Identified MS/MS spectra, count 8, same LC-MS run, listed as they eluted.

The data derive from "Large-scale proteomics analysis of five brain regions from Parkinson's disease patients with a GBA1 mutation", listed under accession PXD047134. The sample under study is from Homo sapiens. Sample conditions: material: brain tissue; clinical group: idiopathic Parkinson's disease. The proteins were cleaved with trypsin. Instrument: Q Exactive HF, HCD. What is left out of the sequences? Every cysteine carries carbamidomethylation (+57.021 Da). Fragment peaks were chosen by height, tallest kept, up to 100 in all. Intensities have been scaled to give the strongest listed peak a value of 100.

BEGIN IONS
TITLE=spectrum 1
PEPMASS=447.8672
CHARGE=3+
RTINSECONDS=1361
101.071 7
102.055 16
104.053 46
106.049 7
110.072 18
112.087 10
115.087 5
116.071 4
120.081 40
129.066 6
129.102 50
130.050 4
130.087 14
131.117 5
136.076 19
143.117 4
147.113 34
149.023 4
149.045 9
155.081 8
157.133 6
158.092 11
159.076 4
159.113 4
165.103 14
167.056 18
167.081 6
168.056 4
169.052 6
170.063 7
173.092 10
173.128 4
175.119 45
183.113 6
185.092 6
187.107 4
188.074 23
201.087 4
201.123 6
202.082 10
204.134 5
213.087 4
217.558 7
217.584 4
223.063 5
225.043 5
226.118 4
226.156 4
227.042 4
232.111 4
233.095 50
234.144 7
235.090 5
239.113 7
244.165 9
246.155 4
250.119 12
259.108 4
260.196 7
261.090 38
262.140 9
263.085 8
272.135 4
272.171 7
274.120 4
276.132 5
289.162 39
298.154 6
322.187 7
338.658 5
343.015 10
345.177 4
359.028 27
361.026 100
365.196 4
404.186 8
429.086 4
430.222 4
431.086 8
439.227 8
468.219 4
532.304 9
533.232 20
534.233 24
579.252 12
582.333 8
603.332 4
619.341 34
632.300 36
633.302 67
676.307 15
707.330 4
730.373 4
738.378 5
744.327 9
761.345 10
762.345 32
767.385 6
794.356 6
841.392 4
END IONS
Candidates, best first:
* HTPDQSPGMESR, 85%
* none of these, 15%
Monoisotopic mass: 1340.5779 Da | Bond coverage: 4 of 11 | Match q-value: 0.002 | Protein: G protein-regulated inducer of neurite outgrowth 1 (GPRIN1, Q7Z2K8) | Position in protein: 59-70
Matched peaks:
104.053 Imm-M
175.119 y1
110.072 Imm-H
102.055 Imm-E
676.307 y6
579.252 b5
158.092 y1-NH3
112.087 Imm-R-NH3
239.113 b2
101.071 Imm-Q
338.658 y6²⁺

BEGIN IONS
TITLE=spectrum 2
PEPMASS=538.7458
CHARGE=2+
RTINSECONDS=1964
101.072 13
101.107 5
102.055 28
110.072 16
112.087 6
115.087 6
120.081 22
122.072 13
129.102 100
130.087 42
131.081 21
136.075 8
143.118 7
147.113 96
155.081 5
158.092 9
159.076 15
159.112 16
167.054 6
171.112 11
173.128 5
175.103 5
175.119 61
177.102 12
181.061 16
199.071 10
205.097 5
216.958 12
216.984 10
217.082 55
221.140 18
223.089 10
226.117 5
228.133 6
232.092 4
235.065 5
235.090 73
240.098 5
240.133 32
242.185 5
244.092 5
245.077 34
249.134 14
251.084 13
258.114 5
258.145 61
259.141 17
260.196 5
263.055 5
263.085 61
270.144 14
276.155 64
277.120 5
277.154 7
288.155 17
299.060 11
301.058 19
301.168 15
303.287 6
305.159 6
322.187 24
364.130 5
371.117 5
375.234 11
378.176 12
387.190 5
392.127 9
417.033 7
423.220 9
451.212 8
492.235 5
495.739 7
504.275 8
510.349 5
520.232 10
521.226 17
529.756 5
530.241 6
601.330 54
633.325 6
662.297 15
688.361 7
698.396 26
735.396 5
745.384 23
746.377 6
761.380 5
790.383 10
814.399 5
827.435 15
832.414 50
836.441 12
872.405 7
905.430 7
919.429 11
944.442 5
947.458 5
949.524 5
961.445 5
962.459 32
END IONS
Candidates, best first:
* DESGSPESIR, 99%
Monoisotopic mass: 1075.4782 Da | Bond coverage: 8 of 9 | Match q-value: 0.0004 | Protein: Ribosomal protein S6 kinase alpha-2 (RPS6KA2, Q15349) | Position in protein: 542-551
Matched peaks:
175.119 y1
217.082 a2
601.330 y5
832.414 y8
245.077 b2
102.055 Imm-E
745.384 y7
301.168 y5²⁺
375.234 y3
158.092 y1-NH3
504.275 y4
688.361 y6
112.087 Imm-R-NH3
814.399 y8-H2O
371.117 b4-H2O
961.445 y9
232.092 int(SGS)

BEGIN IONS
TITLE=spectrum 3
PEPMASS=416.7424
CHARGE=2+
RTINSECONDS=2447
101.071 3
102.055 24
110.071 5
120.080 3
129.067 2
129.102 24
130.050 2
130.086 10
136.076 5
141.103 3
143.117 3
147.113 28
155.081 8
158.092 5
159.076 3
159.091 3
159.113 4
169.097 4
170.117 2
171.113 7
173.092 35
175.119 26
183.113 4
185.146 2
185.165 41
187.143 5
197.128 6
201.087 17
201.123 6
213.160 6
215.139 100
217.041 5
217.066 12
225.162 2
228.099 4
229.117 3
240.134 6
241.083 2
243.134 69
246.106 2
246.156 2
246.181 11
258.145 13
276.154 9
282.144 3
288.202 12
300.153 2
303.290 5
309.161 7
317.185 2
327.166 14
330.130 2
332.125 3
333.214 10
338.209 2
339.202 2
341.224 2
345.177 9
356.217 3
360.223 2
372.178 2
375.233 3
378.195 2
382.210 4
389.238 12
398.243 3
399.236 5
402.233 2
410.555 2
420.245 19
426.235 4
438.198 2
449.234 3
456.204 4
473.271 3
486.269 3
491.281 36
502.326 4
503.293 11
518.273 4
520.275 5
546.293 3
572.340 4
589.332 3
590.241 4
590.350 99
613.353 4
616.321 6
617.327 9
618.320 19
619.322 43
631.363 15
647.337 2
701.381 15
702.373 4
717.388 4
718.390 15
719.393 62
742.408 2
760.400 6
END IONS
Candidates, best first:
* IEVASSVK, 99%
Monoisotopic mass: 831.4702 Da | Bond coverage: 7 of 7 | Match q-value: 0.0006 | Protein: Sarcoplasmic/endoplasmic reticulum calcium ATPase 2 (ATP2A2, P16615) | Position in protein: 604-611
Matched peaks:
215.139 a2
590.350 y6
243.134 b2
719.393 y7
491.281 y5
147.113 y1
102.055 Imm-E
129.102 y1-H2O
420.245 y4
701.381 y7-H2O
258.145 int(VAS)
246.181 y2
333.214 y3
130.086 y1-NH3
345.177 int(VASS)
171.113 int(VA)
201.123 int(EV-CO)
240.134 int(VAS-H2O)
572.340 y6-H2O
228.099 int(ASS-H2O)
702.373 y7-NH3
159.076 int(AS)
229.117 int(EV)
143.117 int(VA-CO)
282.144 int(EVA-H2O)
473.271 y5-H2O
402.233 y4-H2O
300.153 int(EVA)
246.106 int(ASS)

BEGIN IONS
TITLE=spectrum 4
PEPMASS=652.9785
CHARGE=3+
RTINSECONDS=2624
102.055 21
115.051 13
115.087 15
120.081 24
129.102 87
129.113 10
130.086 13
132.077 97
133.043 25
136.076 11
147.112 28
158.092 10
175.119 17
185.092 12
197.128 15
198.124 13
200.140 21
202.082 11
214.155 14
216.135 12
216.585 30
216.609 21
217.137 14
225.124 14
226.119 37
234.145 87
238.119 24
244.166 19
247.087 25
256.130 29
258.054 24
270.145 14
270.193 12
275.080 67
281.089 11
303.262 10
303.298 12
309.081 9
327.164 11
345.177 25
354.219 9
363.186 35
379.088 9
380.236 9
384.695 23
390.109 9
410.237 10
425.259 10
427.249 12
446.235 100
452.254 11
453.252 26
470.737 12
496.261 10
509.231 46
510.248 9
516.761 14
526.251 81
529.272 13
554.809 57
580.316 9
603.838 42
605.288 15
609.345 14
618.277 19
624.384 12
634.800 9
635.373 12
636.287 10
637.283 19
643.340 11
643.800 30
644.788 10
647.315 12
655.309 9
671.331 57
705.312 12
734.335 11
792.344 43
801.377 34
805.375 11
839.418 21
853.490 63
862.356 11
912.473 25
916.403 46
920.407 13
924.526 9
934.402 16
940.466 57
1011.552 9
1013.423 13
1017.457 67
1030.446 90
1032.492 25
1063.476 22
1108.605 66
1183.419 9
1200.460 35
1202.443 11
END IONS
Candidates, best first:
* RLPGSCPATPQSSGDPSSR, 99%
Monoisotopic mass: 1955.9119 Da | Bond coverage: 11 of 18 | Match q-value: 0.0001 | Protein: Calcium-binding protein 1 (CABP1, Q9NZU7) | Position in protein: 100-118
Matched peaks:
446.235 y4
1017.457 y10
940.466 b9
671.331 b6
509.231 y10²⁺
792.344 y8
643.800 y13²⁺
133.043 Imm-C(cam)
912.473 a9
384.695 b7²⁺
839.418 b8
618.277 y6
175.119 y1
270.145 int(PAT)
920.407 y9
270.193 b2
470.737 b9²⁺
705.312 y7
327.164 b6-H2O²⁺
158.092 y1-NH3
129.113 a1
634.800 y13-H2O²⁺
Probably mixed in: NCNDFQYESK/2 at m/z 652.76, with y1 147.112, y2 234.145, b2 275.080, y3 363.186, y4 526.251, y6 801.377, y7 916.403, y8 1030.446

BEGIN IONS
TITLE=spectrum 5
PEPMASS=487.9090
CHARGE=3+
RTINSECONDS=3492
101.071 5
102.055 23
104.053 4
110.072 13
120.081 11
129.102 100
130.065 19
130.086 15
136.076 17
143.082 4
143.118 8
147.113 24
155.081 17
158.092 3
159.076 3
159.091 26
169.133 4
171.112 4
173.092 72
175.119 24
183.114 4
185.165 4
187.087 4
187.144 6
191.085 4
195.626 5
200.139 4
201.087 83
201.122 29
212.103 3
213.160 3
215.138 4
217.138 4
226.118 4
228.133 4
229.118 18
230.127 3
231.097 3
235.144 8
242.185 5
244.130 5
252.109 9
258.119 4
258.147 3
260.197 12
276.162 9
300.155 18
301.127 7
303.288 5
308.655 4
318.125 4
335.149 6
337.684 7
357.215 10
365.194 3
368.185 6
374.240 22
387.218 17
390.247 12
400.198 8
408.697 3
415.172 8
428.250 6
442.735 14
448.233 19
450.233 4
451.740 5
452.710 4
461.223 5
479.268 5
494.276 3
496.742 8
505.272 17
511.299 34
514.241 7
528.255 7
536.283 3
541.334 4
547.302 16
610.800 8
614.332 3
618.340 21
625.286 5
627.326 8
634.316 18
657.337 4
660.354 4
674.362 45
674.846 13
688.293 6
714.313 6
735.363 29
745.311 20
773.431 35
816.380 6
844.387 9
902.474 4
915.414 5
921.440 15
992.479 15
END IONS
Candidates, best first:
* VDRSDDGVAVICR, 90%
Monoisotopic mass: 1460.7042 Da | Bond coverage: 7 of 12 | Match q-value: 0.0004 | Protein: Cell adhesion molecule 2 (CADM2, Q8N3J6) | Position in protein: 192-204
Matched peaks:
175.119 y1
618.340 y5
745.311 b7
448.233 y3
547.302 y4
844.387 b8
688.293 b6
816.380 a8
335.149 y2
915.414 b9
318.125 y2-NH3
158.092 y1-NH3
Probably mixed in: IKDIAWTEDSKR/3 at m/z 487.93, with b2 242.185, b3 357.215, y3 390.247, y4 505.272, b5 541.334, y5 634.316, y6 735.363, y7 921.440, y8 992.479

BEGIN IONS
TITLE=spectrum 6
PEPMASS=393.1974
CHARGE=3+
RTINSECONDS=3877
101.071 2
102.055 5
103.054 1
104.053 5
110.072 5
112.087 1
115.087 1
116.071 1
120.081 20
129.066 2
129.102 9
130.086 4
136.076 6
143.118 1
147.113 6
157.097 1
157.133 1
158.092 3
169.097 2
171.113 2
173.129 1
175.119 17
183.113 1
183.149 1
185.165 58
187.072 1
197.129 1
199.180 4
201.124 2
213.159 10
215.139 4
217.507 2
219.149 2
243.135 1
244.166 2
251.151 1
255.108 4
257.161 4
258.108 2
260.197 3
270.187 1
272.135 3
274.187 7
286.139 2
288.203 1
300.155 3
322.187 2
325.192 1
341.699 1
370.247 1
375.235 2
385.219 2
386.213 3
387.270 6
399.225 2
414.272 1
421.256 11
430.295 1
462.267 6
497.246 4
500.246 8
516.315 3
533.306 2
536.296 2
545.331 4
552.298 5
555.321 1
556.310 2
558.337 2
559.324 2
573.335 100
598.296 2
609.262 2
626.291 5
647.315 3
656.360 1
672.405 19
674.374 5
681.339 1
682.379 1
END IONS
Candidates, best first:
* DRPQEMFVR, 99%
Monoisotopic mass: 1176.5710 Da | Bond coverage: 6 of 8 | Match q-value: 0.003 | Protein: Transmembrane protein 186 (TMEM186, Q96B77) | Position in protein: 169-177
Matched peaks:
120.081 Imm-F
175.119 y1
421.256 y3
274.187 y2
552.298 y4
626.291 b5
104.053 Imm-M
102.055 Imm-E
257.161 y2-NH3
255.108 b2-NH3
497.246 b4
272.135 b2
158.092 y1-NH3
101.071 Imm-Q
598.296 a5
609.262 b5-NH3
681.339 y5
112.087 Imm-R-NH3

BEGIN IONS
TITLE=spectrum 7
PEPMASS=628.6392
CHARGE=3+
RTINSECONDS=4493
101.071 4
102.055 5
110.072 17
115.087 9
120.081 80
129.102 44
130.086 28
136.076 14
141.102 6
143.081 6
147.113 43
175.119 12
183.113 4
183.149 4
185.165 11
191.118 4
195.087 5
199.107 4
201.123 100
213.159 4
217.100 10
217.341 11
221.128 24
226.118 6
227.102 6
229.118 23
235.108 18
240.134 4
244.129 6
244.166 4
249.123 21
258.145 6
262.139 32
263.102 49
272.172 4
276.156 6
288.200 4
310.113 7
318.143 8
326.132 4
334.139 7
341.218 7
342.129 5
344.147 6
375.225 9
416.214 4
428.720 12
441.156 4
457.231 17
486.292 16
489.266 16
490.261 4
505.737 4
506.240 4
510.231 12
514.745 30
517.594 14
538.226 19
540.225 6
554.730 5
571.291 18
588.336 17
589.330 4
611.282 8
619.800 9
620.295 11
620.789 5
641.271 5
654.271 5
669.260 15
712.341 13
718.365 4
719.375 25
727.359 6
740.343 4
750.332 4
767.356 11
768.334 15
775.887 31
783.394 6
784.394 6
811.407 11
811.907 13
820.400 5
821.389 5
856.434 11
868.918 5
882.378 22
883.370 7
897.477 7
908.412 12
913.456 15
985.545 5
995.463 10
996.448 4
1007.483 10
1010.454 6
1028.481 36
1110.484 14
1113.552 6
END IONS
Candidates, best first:
* FDAPEDSHLEKEPLEK, 99%
Monoisotopic mass: 1882.8949 Da | Bond coverage: 7 of 15 | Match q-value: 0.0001 | Protein: Succinate dehydrogenase assembly factor 4, mitochondrial (SDHAF4, Q5VUM1) | Position in protein: 58-73
Matched peaks:
120.081 Imm-F
263.102 b2
129.102 y1-H2O
147.113 y1
775.887 y13²⁺
130.086 y1-NH3
235.108 a2
110.072 Imm-H
486.292 y4
517.594 y13³⁺
811.907 y14²⁺ iso1
811.407 y14²⁺
334.139 b3
727.359 y12²⁺
258.145 y2-H2O
276.156 y2
102.055 Imm-E
342.129 int(PED)
868.918 y15²⁺
Probably mixed in: DIDGHMVNLDK/2 at m/z 628.80, with b2 229.118, y2 262.139, b3 344.147, y3 375.225, y4 489.266, b5 538.226, y5 588.336, b6 669.260, y6 719.375, b7 768.334, y7 856.434, b8 882.378, y8 913.456, b9 995.463, y9 1028.481, b10 1110.484

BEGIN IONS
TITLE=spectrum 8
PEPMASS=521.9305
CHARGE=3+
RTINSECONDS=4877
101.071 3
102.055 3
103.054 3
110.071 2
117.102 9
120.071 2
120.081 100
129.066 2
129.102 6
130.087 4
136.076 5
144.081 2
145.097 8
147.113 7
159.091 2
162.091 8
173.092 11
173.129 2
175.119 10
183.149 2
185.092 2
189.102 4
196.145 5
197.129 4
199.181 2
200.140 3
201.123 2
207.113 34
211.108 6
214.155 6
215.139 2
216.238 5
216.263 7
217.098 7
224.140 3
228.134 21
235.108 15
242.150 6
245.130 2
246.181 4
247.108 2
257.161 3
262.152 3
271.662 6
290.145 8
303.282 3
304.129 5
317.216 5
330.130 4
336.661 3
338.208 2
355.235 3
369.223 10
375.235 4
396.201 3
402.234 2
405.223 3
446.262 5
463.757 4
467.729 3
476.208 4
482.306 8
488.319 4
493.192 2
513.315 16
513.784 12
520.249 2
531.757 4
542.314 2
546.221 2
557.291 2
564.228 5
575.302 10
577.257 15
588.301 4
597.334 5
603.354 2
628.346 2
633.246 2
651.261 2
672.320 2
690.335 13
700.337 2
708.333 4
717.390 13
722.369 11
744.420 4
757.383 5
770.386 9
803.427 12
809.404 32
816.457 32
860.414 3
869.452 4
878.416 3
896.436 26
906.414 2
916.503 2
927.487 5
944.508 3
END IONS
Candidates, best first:
* HGPLDTSVEDPQLR, 90%
Monoisotopic mass: 1562.7689 Da | Bond coverage: 7 of 13 | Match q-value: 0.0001 | Protein: Arf-GAP with GTPase, ANK repeat and PH domain-containing protein 2 (AGAP2, Q99490) | Position in protein: 1079-1092
Matched peaks:
513.315 y4
175.119 y1
757.383 y6
708.333 b7
102.055 Imm-E
101.071 Imm-Q
405.223 b4
257.161 y4²⁺
110.071 Imm-H
520.249 b5
628.346 y5
Probably mixed in: FSSFEEAVK/2 at m/z 522.26, with y1 147.113, b2 235.108, y2 246.181, y3 317.216, y4 446.262, y5 575.302, y6 722.369, y7 809.404, y8 896.436